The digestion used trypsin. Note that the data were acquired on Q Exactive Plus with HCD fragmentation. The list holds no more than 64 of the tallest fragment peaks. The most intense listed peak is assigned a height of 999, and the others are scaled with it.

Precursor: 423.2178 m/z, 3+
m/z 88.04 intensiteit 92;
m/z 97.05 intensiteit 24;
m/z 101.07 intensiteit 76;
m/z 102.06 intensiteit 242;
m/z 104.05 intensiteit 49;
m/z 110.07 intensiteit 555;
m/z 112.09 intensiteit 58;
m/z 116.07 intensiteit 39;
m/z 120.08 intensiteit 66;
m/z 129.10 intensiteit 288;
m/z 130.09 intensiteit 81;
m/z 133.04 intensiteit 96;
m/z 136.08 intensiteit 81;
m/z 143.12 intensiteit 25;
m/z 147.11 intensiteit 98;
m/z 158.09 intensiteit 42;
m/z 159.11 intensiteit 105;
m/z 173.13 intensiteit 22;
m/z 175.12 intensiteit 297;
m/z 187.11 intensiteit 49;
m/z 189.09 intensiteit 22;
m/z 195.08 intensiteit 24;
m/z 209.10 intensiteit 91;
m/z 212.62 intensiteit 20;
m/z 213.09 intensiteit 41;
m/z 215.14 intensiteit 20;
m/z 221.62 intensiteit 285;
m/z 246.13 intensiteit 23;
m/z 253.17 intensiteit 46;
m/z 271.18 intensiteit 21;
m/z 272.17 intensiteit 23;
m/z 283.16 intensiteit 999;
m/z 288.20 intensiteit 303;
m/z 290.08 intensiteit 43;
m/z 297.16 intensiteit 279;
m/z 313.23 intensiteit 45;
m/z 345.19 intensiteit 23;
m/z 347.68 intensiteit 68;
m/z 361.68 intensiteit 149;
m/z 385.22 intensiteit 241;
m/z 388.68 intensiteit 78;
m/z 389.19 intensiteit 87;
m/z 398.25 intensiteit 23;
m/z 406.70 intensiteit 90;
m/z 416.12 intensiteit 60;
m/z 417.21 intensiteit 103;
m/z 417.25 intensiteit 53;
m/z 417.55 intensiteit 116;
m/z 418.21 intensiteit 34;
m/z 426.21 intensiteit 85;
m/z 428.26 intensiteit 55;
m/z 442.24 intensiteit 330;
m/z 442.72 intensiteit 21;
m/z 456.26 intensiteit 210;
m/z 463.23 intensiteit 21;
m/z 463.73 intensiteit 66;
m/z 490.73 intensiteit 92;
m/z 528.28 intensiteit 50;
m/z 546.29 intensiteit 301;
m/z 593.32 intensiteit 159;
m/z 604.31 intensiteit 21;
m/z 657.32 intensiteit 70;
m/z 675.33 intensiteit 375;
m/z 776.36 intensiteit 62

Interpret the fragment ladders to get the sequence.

At charge 3+, a precursor m/z of 423.2178 gives a neutral mass of 1266.632 Da.

In the y series, reading runs from the C-terminus and begins at water plus a proton (19.018):
y1 175.12: +156.10 = R
y2 288.20: +113.08 = L/I
y4 546.29: +258.09 = a mass that would fit E + E
y5 675.33: +129.04 = E
Last y ion to MH+: 592.31 = an open gap

b series, read from the N-terminus, starting from a proton (1.007):
b? 385.22: +384.21 = an open gap
b? 456.26: +71.04 = A
b? 593.32: +137.06 = H

The steps fix [384.21]AHE[258.09]LR, where a mass stands for residues that they leave open. L = Leu or Ile.

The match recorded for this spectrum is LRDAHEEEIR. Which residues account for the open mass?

384.21: LRD, 384.212 by calculation
258.09: EE, 258.085 by calculation
Total: 1266.632 Da calculated, 1266.632 Da from the precursor.

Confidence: firm
Peaks accounted for: y_1 = 175.12, y_2 = 288.20, y_4 = 546.29, y_5 = 675.33, y_6^2+ = 406.70, b_3 = 385.22, b_4 = 456.26, b_5 = 593.32, b_5^2+ = 297.16, b_6^2+ = 361.68, b_7^2+ = 426.21, b_8^2+ = 490.73, y_1-NH3 = 158.09, y_2-NH3 = 271.18, y_4-H2O = 528.28, y_5-H2O = 657.32, b_2-NH3 = 253.17, a_4 = 428.26, precursor-H2O^3+ = 417.21, AH internal = 209.10, imm D = 88.04, imm E = 102.06, imm H = 110.07, imm R-NH3 = 112.09, precursor-H2O^3+ iso1 = 417.55